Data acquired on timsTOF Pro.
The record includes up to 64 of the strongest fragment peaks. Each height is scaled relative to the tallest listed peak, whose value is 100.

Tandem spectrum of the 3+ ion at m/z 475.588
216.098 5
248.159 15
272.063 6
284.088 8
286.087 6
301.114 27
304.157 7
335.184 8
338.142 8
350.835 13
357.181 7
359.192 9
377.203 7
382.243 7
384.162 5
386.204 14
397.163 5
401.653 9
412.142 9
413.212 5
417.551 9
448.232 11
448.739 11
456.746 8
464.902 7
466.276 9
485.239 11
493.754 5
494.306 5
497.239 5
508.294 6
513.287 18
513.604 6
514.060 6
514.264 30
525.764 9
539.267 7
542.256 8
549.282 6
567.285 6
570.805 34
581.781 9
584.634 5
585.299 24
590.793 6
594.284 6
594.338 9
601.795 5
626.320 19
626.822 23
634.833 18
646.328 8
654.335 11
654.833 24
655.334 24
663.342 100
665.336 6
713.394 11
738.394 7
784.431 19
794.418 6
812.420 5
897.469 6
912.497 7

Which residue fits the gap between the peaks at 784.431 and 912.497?
Observed 128.066, residue mass 128.059, matched to glutamine (Q).

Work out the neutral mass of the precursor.
The neutral mass is 1423.742 Da, from (m/z − 1.00728) × 3.

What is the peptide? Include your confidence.
VGQDIQAKAHETK - 0.99

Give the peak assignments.
248.159 y2+, 301.114 internal GQD, 359.192 y3-H2O+, 377.203 y3+, 448.232 y8-NH3++, 456.746 y8++, 485.239 internal QDIQ, 497.239 y4-NH3+, 513.287 y9++, 514.264 y4+, 567.285 y5-H2O+, 570.805 y10++, 585.299 y5+, 626.320 y11-NH3++, 626.822 y11-NH3++ isotope, 634.833 y11++, 654.335 y12-H2O++, 654.833 y12-NH3++, 655.334 y12-NH3++ isotope, 663.342 y12++, 713.394 y6+, 784.431 y7+, 912.497 y8+

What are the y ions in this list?
y2, y3, y4, y5, y6, y7, y8, y9, y10, y11 and y12.

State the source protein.
P24 oleosin (LOC101509783, A0A1S2XJM3, Cicer arietinum), residues 178 to 190.